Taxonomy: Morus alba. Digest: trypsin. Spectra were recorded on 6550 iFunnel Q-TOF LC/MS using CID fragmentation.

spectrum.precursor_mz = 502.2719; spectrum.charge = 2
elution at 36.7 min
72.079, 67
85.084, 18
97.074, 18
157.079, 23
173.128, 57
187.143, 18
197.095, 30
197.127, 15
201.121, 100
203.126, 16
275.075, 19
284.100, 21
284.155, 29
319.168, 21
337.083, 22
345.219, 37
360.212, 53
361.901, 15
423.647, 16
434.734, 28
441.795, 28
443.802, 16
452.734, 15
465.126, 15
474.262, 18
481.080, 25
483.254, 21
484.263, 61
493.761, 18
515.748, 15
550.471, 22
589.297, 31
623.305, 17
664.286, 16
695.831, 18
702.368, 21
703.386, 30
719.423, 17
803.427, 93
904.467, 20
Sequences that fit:
* VTTLEN[+0.9840]GLR - 90%
PTMs: deamidation on N6
Chemical formula: C42H74N12O16
Monoisotopic mass: 1002.5346 Da
Error: -5.3 ppm
Intensity explained: 43%
Cleavages seen: 5 of 8
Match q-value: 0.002
From protein: mitochondrial processing peptidase (L484_021009, W9QID6)
Residues: 102-110
Neutral mass: 1002.529 Da
Residues whose order the peaks leave open: E5-N6, G7-R9
Fragment matches: b2 (201.12), y7 (803.43), imm V (72.08), a2 (173.13), y3 (345.22), y5 (589.30), b3-H2O (284.16), y6 (702.37), y8 (904.47), precursor-NH3^2 (493.76), y8^2 (452.73)